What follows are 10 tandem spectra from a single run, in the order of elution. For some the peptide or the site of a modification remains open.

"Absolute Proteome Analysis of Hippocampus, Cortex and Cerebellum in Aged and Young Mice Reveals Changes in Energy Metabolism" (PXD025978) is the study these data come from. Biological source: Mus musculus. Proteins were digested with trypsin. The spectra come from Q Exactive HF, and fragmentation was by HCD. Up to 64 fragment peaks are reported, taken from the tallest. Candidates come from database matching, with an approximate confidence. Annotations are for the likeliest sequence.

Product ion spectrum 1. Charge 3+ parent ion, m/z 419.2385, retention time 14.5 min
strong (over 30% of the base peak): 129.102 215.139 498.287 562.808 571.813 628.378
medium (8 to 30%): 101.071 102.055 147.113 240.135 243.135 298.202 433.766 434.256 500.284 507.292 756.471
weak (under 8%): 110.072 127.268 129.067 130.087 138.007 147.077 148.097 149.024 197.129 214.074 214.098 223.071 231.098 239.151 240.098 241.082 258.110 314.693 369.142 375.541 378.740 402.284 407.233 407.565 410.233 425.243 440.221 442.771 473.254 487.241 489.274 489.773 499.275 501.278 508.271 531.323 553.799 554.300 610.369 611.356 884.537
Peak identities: 628.378 y5; 571.813 y9^2; 129.102 y1-H2O; 562.808 y9-H2O^2; 498.287 y8-H2O^2; 215.139 a2; 756.471 y6; 507.292 y8^2; 434.256 y7-NH3^2; 243.135 b2; 433.766 y7-H2O^2; 101.071 imm. Q; 102.055 imm. E; 147.113 y1; 378.740 y6^2; 314.693 y5^2; 130.087 y1-NH3; 240.098 int(EQ-H2O); 611.356 y5-NH3; 258.110 int(EQ); 610.369 y5-H2O; 884.537 y7; 442.771 y7^2; 531.323 y4; 402.284 y3
Putative peptide: LEEQKPERVK
Conf.: 0.99

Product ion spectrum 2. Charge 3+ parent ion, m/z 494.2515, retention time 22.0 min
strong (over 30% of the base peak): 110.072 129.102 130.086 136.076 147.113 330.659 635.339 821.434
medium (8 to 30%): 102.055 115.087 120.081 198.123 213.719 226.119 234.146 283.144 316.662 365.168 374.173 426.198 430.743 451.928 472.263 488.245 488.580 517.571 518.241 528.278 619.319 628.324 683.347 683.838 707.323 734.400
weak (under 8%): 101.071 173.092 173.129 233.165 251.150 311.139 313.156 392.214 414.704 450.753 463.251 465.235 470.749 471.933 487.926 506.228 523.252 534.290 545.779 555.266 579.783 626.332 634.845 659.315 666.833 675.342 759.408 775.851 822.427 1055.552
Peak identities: 110.072 imm. H; 129.102 y1-H2O; 147.113 y1; 635.339 y7; 130.086 y1-NH3; 821.434 y9; 330.659 b6^2; 226.119 b2; 683.838 y14-NH3^2; 488.580 precursor-NH3^3; 374.173 b7^2; 234.146 y2; 365.168 b7-H2O^2; 488.245 precursor-H2O^3; 628.324 y13^2; 528.278 y11^2; 734.400 y8; 683.347 y14-H2O^2; 102.055 imm. E; 619.319 y13-H2O^2; 426.198 b4; 198.123 a2; 523.252 b5; 173.092 int(TA); 101.071 imm. Q; 579.783 b12-H2O^2; 414.704 b8-H2O^2; 463.251 y5; 506.228 b5-NH3; 465.235 b9-H2O^2; 534.290 y6; 392.214 y4; 659.315 b14-NH3^2; 1055.552 y11; 470.749 y10-H2O^2
Putative peptide: PQEAPHSVTAASASK
Conf.: 0.99

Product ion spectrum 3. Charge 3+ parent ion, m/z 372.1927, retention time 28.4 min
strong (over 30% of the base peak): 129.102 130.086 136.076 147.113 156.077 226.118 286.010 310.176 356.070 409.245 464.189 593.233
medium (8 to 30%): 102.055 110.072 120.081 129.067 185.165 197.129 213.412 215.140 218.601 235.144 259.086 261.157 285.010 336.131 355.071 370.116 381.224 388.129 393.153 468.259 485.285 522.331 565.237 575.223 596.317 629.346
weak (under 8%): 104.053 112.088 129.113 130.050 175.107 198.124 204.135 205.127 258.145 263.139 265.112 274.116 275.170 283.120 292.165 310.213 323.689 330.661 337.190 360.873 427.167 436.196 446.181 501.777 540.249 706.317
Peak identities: 147.113 y1; 129.102 y1-H2O; 593.233 b6; 130.086 y1-NH3; 310.176 y2; 136.076 imm. Y; 409.245 y3; 464.189 b5; 393.153 b4; 110.072 imm. H; 102.055 imm. E; 575.223 b6-H2O; 565.237 a6; 336.131 b3; 522.331 y4; 446.181 b5-H2O; 706.317 b7; 436.196 a5; 205.127 y3^2; 292.165 y2-H2O
Putative peptide: TD[Dehydrated]HGAEIVYK
Conf.: 0.60
Also possible: T[Dehydrated]DHGAEIVYK - 0.30

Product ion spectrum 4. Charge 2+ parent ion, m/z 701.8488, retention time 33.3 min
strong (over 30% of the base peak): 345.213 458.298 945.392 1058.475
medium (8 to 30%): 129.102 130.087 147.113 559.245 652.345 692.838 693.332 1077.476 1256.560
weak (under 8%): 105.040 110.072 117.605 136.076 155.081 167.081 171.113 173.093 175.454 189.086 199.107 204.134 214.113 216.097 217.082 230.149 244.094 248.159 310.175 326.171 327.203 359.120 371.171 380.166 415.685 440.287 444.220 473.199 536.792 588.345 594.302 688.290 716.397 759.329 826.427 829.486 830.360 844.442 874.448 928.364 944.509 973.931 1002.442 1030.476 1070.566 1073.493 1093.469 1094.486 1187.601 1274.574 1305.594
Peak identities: 945.392 b9; 345.213 y3; 1058.475 b10; 458.298 y4; 147.113 y1; 129.102 y1-H2O; 693.332 precursor-NH3^2; 692.838 precursor-H2O^2; 130.087 y1-NH3; 559.245 b5; 688.290 b6; 199.107 int(PT); 327.203 y3-H2O; 248.159 y2; 473.199 b9^2; 326.171 int(DLP); 759.329 b7; 830.360 b8; 928.364 b9-NH3; 171.113 int(PT-CO); 380.166 b7^2; 844.442 y8; 415.685 b8^2; 440.287 y4-H2O; 230.149 y2-H2O; 826.427 y8-H2O; 444.220 b4; 1030.476 a10
Putative peptide: RSAEDEAADLPTK
Conf.: 0.99

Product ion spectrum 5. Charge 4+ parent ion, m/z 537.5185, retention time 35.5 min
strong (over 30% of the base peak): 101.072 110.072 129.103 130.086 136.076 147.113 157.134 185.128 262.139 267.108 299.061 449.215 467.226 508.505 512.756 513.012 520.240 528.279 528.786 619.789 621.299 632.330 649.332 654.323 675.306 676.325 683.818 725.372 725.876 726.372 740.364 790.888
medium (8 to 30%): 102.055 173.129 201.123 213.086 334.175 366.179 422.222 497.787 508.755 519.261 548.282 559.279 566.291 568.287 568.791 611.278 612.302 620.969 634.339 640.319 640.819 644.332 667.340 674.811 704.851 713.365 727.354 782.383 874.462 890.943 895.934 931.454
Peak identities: 683.818 y12^2; 110.072 imm. H; 619.789 y11^2; 147.113 y1; 790.888 y14^2; 740.364 y13^2; 649.332 b6-H2O; 129.103 y1-H2O; 675.306 y12-NH3^2; 467.226 b4; 449.215 b4-H2O; 130.086 y1-NH3; 267.108 b2; 101.072 imm. Q; 566.291 b5; 667.340 b6; 674.811 y12-H2O^2; 611.278 y11-NH3^2; 568.791 y10^2+i; 559.279 y10-H2O^2; 102.055 imm. E; 366.179 b3; 548.282 b5-H2O; 334.175 b6^2; 568.287 y10^2; 890.943 y16^2; 782.383 y14-NH3^2
Putative peptide: HEVTVTLQCAGNRRSEMSK with an M+1 precursor
Conf.: 0.99

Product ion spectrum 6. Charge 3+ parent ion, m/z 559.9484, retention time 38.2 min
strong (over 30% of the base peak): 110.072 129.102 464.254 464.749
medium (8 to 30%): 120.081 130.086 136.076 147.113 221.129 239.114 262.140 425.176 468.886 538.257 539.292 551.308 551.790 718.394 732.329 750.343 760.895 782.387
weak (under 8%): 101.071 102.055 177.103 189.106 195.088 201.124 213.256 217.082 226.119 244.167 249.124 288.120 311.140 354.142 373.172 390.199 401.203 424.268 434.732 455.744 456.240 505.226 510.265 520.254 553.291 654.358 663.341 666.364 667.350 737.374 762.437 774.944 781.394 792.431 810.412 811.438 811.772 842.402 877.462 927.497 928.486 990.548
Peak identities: 464.749 y8^2; 129.102 y1-H2O; 110.072 imm. H; 147.113 y1; 750.343 b7; 538.257 b5; 239.114 b2; 130.086 y1-NH3; 732.329 b7-H2O; 539.292 int(PRAVN[Deamidated]); 262.140 y2; 425.176 b4; 455.744 y8-H2O^2; 520.254 b5-H2O; 510.265 a5; 667.350 int(PRAVN[Deamidated]Q); 101.071 imm. Q; 424.268 int(PRAV); 288.120 int(TDA); 928.486 y8; 354.142 b3; 373.172 y3-NH3; 217.082 int(TD); 390.199 y3; 505.226 y4; 401.203 int(TDAI)
Putative peptide: HTDAIPDPRAVN[Deamidated]QDK
Conf.: 0.95

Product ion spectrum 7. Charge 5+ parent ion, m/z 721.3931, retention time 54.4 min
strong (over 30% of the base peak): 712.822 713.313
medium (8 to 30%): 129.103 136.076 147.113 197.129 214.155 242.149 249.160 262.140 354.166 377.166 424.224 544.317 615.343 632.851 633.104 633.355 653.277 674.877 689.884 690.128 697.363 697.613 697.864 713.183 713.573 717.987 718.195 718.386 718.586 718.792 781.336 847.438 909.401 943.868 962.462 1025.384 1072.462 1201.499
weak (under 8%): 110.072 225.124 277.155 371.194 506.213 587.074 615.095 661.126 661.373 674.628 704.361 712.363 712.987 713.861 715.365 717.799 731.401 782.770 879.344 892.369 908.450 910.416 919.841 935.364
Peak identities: 718.195 precursor-NH3^5+i; 717.987 precursor-NH3^5; 147.113 y1; 424.224 y8^2; 962.462 y9; 847.438 y8; 129.103 y1-H2O; 277.155 b5^2; 908.450 b8; 110.072 imm. H; 717.799 precursor-H2O^5
Putative peptide: GLPREEPELRPRPPRPLESHLAIN[Deamidated]GSANRQSK
Conf.: 0.55

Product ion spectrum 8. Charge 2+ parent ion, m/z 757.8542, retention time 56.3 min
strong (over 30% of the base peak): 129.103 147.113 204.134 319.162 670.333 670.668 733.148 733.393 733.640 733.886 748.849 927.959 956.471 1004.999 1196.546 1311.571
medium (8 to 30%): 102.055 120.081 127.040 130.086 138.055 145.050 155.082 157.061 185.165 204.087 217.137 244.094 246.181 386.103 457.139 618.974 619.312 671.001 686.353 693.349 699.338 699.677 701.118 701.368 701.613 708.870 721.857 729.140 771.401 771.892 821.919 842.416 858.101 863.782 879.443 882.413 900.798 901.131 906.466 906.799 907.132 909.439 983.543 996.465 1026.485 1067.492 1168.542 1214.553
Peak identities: 319.162 y3; 204.134 y2; 1196.546 b10; 147.113 y1; 748.849 precursor-H2O^2; 1311.571 b11; 129.103 y1-H2O; 1067.492 b9; 217.137 a2; 130.086 y1-NH3; 120.081 imm. F; 102.055 imm. E; 1168.542 a10; 909.439 b7; 996.465 b8
Putative peptide: MLTERMFSAEN[Deamidated]GK
Conf.: 0.99

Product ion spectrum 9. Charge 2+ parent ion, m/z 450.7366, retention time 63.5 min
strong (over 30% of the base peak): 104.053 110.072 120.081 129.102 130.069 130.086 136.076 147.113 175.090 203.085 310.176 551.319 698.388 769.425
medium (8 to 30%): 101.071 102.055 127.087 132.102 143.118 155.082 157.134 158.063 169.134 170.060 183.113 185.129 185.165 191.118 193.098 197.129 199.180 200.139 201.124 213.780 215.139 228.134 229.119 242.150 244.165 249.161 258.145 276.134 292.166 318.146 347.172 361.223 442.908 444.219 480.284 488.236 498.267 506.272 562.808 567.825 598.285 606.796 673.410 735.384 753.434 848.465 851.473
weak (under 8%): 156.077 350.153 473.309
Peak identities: 104.053 imm. M; 120.081 imm. F; 175.090 a2; 136.076 imm. Y; 129.102 y1-H2O; 147.113 y1; 698.388 y6; 310.176 y2; 769.425 y7; 203.085 b2; 130.086 y1-NH3; 551.319 y5; 480.284 y4; 276.134 int(FAG); 347.172 int(AFAG); 292.166 y2-H2O; 242.150 int(AGI); 350.153 b3
Putative peptide: MAFAGIYK
Conf.: 0.99

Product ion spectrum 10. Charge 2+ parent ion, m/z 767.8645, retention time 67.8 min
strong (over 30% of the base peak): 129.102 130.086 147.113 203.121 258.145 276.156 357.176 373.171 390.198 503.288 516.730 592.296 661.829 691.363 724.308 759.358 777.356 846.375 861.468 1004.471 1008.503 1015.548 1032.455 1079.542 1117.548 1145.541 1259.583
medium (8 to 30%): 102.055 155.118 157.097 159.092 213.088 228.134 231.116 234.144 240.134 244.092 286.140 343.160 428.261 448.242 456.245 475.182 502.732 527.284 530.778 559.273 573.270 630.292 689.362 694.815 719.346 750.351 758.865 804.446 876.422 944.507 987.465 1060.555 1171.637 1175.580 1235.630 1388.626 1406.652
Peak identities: 661.829 y10^2; 1145.541 b9; 390.198 y3; 147.113 y1; 759.358 precursor-NH3^2; 129.102 y1-H2O; 1032.455 b8; 357.176 int(LNE); 846.375 b7; 1259.583 b10; 1117.548 a9; 276.156 y2; 258.145 y2-H2O; 130.086 y1-NH3; 373.171 y3-NH3; 516.730 b8^2; 503.288 y4; 758.865 precursor-H2O^2; 1388.626 b11; 694.815 b11^2; 213.088 b2; 630.292 b10^2; 159.092 imm. W; 689.362 y5; 228.134 int(LN); 573.270 b9^2; 475.182 b4; 1060.555 y8; 244.092 int(NE); 1175.580 y9; 530.778 y8^2; 102.055 imm. E; 719.346 y11^2
Putative peptide: PDFDRSQWLNEK
Conf.: 0.90